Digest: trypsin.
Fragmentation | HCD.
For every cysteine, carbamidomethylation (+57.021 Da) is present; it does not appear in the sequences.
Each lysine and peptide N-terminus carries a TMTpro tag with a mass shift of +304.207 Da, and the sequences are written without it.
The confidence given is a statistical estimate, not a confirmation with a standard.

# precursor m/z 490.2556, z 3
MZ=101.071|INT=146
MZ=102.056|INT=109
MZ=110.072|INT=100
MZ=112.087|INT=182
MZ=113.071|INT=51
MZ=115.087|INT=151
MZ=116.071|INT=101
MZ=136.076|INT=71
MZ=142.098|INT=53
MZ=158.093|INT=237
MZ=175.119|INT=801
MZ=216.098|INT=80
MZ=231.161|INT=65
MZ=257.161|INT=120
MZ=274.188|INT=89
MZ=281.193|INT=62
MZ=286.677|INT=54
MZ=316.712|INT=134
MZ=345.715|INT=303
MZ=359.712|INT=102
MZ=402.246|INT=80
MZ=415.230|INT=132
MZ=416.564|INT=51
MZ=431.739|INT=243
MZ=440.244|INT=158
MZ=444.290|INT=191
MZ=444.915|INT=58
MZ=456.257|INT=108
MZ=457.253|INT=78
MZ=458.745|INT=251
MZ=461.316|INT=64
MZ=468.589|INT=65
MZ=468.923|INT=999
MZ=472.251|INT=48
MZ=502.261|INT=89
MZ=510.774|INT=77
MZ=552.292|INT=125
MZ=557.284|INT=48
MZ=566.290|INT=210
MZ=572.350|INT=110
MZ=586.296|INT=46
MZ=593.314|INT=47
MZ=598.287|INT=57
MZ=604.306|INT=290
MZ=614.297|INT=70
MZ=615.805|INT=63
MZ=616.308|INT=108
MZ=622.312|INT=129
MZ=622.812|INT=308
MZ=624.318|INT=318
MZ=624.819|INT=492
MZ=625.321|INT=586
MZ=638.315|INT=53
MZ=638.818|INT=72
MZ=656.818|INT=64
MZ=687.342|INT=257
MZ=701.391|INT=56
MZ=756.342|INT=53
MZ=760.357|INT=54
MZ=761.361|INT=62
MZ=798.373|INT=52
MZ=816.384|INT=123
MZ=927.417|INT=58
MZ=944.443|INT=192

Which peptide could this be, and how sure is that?
RQEM(+15.99)DSQVR (prob. 99%)

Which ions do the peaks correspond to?
468.92  precursor-CH4SO^3
175.12  y1
604.31  y5
687.34  y6-CH4SO
158.09  y1-NH3
944.44  y8-CH4SO
112.09  Imm-R-NH3
101.07  Imm-Q
816.38  y7-CH4SO
257.16  y2-NH3
572.35  b2-NH3
102.06  Imm-E
359.71  b3^2
274.19  y2
402.25  y3
638.82  b8-H2O^2
231.16  b1^2
461.32  b1
598.29  b7^2
701.39  b3-NH3
286.68  b2-NH3^2
472.25  y4-NH3
586.30  y5-H2O

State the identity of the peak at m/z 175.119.
m/z 175.119 corresponds to y1, i.e. the last residue (R), charge 1+.

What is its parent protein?
Huntingtin-interacting protein 1 (HIP1, O00291, Homo sapiens), residues 978 to 986.

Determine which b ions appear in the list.
b1, b3 and b7.

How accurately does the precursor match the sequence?
m/z (calc) = 490.2548; error = +1.7 ppm.